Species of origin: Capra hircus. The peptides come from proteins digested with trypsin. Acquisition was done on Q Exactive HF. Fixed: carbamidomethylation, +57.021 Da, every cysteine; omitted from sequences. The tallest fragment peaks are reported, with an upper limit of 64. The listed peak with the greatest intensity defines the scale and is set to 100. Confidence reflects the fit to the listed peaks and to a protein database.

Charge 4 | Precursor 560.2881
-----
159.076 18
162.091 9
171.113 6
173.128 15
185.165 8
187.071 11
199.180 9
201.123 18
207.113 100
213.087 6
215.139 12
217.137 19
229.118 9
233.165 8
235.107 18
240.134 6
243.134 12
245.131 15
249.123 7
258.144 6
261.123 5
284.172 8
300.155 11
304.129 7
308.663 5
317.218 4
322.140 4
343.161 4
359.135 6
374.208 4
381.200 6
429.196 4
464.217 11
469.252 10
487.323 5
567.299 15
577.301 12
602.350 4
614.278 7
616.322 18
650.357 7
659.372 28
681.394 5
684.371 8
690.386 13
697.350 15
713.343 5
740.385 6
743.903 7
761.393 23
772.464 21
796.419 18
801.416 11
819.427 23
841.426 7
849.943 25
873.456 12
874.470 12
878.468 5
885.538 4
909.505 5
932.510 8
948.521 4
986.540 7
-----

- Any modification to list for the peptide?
  The answer is no.

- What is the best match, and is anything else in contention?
  SFSAFPDGSEKVLTGVFGQHK (99%)

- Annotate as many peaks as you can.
  284.172 y2, 469.252 y4, 616.322 y5, 308.663 y5^2, 258.144 y7^3, 873.456 y8, 986.540 y9, 743.903 y14^2, 801.416 y15^2, 849.943 y16^2, 235.107 b2, 322.140 b3, 841.426 y16-NH3^2, 304.129 b3-H2O, 207.113 a2, 614.278 int(PDGSEK)

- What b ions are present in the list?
  b2 and b3.

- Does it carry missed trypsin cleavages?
  Count: 1. Location: after K11.